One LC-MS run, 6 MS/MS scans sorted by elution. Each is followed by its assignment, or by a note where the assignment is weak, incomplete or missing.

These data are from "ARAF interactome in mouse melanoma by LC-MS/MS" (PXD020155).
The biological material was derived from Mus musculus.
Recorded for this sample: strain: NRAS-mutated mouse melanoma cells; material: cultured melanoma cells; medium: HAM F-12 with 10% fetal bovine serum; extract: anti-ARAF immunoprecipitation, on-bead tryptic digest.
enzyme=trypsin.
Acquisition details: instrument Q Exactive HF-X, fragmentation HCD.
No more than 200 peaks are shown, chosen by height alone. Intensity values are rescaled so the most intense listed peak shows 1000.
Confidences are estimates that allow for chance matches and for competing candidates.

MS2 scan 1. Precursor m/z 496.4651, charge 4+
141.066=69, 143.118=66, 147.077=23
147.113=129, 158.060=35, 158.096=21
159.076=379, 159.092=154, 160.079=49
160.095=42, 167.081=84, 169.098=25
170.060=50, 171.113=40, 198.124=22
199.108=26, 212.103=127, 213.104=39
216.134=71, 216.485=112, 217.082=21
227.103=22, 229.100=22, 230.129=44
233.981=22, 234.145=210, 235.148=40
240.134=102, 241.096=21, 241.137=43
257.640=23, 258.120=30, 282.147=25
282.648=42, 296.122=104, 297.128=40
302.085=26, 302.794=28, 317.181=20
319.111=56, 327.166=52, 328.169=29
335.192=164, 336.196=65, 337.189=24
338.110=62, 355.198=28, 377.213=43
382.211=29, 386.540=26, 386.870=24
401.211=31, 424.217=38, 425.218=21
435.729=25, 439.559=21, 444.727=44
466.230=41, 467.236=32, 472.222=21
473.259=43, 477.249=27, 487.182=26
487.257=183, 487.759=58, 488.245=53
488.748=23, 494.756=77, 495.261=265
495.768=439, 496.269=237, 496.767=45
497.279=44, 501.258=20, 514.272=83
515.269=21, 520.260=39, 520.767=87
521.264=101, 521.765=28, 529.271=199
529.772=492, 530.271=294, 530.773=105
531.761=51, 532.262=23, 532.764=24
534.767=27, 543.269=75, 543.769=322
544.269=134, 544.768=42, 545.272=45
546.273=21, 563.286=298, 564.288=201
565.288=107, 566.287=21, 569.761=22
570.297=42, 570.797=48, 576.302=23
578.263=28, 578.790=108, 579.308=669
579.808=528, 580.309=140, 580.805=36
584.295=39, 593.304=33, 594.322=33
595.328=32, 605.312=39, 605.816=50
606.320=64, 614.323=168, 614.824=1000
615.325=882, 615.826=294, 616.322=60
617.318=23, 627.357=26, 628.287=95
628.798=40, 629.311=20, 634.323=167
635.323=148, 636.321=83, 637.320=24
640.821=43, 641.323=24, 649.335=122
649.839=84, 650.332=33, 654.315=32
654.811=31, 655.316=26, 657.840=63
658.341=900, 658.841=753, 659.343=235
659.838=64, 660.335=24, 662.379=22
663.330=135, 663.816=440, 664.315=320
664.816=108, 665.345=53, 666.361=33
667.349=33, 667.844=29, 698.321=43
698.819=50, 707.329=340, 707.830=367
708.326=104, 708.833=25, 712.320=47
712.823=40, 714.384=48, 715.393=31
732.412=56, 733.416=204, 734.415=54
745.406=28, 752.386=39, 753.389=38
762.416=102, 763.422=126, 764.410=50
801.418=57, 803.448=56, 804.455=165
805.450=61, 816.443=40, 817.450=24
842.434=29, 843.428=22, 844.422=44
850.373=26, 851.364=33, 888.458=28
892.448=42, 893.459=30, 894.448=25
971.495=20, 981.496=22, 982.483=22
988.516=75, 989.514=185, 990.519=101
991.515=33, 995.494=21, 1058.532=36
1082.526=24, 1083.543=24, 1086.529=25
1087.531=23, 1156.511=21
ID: unassigned

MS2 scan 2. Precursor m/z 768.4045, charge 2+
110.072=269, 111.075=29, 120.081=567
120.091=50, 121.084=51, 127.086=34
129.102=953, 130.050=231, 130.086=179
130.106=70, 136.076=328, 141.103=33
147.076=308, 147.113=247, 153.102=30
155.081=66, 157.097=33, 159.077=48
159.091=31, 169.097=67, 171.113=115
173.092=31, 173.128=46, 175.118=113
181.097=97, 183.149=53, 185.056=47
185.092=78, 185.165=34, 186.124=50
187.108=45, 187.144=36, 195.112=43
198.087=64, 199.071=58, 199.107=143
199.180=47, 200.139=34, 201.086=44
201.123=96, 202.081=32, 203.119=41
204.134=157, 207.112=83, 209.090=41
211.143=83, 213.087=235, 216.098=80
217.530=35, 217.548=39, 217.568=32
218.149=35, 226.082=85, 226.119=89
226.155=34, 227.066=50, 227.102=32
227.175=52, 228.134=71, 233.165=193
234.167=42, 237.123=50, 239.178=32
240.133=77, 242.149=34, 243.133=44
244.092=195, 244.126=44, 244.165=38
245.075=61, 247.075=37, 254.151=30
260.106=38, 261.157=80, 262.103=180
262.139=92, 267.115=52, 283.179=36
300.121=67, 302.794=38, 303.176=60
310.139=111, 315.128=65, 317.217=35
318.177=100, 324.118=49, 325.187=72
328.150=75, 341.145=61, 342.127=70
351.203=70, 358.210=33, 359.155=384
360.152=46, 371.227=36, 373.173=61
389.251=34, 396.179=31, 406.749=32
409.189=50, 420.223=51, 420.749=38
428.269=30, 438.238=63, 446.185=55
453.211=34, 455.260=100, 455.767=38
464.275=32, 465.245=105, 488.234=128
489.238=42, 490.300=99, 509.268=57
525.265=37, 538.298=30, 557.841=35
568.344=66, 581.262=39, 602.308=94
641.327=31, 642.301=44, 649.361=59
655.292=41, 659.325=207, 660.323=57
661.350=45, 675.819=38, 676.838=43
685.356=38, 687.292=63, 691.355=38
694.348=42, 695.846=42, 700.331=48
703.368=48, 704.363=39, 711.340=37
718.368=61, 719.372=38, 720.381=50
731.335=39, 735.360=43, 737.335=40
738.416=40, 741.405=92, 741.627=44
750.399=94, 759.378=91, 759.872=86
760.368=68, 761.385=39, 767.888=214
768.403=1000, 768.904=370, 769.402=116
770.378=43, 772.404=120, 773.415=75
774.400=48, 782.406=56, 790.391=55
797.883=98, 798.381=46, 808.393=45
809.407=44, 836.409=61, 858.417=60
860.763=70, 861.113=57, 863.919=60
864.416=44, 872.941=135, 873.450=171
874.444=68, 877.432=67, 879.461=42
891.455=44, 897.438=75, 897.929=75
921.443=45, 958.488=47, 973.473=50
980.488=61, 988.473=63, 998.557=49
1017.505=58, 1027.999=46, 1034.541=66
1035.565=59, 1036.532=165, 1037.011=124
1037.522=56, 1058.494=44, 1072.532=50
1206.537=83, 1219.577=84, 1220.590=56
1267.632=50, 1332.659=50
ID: no reliable match

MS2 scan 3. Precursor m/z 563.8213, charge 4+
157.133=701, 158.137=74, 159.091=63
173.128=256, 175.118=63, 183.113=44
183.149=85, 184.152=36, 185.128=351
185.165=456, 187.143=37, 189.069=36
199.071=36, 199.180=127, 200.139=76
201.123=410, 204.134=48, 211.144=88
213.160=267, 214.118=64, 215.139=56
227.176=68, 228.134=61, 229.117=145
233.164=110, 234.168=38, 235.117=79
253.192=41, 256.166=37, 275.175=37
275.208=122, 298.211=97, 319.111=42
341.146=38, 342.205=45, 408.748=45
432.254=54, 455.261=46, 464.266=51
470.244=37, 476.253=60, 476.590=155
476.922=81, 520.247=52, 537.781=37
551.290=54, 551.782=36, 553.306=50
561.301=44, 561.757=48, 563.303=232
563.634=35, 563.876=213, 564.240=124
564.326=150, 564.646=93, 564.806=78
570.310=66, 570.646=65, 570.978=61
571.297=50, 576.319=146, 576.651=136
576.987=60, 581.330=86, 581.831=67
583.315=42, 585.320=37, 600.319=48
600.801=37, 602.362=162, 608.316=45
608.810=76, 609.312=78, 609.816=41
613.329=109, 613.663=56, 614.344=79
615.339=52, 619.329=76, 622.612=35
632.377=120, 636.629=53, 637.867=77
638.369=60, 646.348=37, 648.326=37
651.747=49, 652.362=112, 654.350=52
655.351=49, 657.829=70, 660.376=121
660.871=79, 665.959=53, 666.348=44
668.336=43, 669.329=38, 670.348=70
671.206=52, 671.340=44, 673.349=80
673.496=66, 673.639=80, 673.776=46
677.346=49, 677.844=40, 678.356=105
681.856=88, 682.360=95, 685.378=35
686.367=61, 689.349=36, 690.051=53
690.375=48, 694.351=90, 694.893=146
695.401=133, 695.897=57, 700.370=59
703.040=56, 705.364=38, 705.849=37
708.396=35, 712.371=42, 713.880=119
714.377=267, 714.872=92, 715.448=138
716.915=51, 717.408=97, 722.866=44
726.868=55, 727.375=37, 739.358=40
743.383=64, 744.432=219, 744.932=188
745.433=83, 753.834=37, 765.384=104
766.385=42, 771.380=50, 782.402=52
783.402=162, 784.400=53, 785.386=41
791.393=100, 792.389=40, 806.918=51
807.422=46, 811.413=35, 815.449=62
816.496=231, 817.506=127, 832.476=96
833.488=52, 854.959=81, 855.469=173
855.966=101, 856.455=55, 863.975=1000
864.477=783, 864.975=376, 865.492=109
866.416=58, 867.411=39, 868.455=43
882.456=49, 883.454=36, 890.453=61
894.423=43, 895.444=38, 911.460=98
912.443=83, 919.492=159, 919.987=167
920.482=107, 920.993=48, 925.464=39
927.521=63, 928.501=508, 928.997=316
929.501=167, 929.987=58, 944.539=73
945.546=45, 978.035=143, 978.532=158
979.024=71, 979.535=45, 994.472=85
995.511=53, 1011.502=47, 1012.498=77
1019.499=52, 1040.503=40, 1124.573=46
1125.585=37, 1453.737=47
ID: not identified

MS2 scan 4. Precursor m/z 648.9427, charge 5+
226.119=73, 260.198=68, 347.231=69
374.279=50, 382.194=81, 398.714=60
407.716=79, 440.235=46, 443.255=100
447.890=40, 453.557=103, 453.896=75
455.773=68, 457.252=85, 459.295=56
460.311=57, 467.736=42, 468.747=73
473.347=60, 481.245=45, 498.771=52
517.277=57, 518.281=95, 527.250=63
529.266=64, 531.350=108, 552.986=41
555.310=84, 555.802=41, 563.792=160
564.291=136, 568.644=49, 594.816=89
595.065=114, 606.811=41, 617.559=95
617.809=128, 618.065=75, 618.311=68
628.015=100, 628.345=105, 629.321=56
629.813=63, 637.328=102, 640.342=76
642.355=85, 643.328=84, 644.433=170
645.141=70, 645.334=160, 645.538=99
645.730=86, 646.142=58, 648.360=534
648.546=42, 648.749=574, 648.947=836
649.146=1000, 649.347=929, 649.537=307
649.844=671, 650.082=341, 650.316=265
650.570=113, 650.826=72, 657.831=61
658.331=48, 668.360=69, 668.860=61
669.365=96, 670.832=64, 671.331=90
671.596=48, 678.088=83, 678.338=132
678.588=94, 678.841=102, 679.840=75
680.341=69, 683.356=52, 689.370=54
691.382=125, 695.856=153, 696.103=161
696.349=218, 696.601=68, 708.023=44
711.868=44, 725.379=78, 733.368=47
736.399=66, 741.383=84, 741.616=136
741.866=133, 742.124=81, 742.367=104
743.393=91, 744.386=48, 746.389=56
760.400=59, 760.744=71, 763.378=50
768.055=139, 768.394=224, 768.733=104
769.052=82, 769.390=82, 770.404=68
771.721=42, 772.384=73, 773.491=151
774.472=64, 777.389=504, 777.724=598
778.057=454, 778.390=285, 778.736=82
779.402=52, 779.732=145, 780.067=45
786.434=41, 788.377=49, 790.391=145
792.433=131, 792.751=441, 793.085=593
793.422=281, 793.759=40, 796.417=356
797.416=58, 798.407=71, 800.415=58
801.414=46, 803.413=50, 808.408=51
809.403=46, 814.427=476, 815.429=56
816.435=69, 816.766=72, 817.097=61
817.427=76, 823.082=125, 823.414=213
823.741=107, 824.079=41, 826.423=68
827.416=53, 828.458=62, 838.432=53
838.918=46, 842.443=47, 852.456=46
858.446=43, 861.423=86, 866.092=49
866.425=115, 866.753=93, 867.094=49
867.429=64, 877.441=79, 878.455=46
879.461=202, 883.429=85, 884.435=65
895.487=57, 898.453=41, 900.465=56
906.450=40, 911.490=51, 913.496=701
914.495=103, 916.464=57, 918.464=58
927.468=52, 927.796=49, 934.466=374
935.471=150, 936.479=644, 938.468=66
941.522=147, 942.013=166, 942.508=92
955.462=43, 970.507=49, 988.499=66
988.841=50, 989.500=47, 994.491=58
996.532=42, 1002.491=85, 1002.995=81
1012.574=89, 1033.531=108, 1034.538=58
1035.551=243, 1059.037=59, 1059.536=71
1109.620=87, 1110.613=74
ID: unassigned

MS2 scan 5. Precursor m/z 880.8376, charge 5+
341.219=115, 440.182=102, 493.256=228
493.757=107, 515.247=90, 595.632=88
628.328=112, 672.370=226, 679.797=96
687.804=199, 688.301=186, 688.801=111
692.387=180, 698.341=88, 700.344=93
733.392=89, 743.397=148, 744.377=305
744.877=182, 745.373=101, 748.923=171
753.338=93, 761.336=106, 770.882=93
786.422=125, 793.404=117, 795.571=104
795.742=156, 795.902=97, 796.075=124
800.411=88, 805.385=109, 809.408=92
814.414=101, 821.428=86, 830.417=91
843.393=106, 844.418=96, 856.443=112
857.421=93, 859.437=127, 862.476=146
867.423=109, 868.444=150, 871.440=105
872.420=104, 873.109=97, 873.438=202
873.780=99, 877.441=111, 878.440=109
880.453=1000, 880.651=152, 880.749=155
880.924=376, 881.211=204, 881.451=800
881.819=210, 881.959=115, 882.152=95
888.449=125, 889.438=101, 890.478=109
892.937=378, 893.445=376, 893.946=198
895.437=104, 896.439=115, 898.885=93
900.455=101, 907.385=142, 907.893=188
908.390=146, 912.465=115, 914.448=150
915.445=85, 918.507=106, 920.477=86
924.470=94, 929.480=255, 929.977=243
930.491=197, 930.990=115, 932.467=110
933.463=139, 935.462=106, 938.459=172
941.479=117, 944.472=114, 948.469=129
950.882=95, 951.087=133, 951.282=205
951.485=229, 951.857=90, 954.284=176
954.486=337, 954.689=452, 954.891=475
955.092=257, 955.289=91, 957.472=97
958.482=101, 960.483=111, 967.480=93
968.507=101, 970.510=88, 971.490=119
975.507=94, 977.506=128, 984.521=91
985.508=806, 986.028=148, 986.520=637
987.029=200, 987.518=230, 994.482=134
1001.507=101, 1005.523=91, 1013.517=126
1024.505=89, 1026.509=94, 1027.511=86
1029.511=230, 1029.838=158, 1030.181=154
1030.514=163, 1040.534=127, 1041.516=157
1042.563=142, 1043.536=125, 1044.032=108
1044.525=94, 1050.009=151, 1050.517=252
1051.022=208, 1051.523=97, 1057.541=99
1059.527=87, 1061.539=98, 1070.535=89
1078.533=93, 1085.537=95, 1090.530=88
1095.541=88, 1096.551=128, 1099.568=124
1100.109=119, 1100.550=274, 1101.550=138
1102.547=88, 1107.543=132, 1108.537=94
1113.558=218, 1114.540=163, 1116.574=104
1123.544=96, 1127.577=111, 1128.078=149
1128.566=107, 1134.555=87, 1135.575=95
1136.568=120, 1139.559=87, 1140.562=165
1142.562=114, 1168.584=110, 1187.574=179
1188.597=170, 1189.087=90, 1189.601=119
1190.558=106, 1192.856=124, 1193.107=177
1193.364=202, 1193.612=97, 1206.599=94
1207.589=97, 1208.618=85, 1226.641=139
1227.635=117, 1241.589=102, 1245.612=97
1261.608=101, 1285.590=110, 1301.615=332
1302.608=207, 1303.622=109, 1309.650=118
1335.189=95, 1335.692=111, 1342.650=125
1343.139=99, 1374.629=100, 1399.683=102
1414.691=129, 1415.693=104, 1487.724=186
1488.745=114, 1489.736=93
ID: unidentified

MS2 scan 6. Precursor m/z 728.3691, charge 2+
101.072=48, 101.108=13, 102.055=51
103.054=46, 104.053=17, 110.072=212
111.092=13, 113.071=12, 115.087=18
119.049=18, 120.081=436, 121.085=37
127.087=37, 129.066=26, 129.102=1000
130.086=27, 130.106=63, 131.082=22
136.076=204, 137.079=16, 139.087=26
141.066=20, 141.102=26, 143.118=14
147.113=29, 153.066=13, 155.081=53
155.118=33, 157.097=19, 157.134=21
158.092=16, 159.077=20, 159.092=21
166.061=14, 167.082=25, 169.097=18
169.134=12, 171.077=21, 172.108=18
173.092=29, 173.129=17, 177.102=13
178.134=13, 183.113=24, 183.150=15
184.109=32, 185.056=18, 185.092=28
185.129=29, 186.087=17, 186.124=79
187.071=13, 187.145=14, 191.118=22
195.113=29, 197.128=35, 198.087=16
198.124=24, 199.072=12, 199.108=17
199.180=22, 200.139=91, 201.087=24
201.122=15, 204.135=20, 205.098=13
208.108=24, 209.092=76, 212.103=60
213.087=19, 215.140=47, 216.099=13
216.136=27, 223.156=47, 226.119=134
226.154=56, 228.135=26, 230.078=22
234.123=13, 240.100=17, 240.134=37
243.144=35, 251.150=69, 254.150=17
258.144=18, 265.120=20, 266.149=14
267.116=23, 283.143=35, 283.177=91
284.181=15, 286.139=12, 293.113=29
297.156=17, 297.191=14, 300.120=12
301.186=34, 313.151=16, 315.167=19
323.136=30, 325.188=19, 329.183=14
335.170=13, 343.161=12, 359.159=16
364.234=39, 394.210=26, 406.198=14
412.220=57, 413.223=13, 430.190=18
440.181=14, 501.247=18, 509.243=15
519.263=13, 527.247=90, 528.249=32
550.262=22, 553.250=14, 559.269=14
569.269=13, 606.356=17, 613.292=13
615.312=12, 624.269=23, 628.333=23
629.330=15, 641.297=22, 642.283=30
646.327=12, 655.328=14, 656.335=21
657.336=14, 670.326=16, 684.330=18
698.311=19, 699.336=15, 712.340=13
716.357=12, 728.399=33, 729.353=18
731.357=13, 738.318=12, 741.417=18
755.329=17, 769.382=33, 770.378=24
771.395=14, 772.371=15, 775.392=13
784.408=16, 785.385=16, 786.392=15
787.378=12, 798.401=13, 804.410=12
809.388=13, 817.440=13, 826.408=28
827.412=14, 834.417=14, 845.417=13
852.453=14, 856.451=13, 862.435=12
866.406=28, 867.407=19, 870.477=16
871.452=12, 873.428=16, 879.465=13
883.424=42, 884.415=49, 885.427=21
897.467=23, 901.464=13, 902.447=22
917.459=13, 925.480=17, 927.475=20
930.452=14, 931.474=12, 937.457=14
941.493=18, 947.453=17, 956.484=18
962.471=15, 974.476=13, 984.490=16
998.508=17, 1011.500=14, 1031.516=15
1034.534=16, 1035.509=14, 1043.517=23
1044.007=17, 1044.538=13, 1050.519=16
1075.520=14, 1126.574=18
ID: none found